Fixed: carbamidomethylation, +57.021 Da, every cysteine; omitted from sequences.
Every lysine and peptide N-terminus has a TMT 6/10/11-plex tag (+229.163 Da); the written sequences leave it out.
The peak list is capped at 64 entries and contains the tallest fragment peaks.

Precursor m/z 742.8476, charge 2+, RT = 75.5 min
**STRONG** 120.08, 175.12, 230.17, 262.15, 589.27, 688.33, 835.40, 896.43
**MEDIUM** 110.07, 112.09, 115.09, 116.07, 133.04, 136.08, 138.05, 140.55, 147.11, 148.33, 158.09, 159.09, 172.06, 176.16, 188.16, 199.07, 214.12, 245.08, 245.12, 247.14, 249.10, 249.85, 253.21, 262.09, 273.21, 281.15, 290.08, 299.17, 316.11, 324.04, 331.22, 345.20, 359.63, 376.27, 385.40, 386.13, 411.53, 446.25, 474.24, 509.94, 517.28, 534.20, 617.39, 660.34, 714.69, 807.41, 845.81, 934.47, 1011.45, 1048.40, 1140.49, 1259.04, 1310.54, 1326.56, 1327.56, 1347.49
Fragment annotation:
175.12	y1
262.15	y2
896.43	y7
1011.45	y8
1140.49	y9
345.20	b1
474.24	b2
589.27	b3
688.33	b4
835.40	b5
934.47	b6
158.09	y1-NH3
245.12	y2-NH3
534.20	y4-NH3
446.25	a2
660.34	a4
807.41	a5
245.08	int(ED)
247.14	int(VF)
262.09	int(CE-CO)
290.08	int(CE)
112.09	immonium R-NH3
120.08	immonium F
133.04	immonium C(cam)
230.17	cleaved tag
Potential peptides:
  DEDVFVCESR - 0.99
Modifications: only the fixed ones
Chemical formula: C59[13C]4H98N15[15N]O23S
Intensity explained: 65%
Bonds covered: 8 of 9
Protein match: Protein polybromo-1 (PBRM1, Q86U86)
Species: Homo sapiens

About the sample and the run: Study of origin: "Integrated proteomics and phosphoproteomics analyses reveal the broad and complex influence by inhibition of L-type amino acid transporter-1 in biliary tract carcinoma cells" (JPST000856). Derived from Homo sapiens. Conditions of this sample: strain: KKU-100; material: biliary tract cancer cells; extract: whole proteome. Digestion was done with trypsin. The experiment used Q Exactive as its mass spectrometer.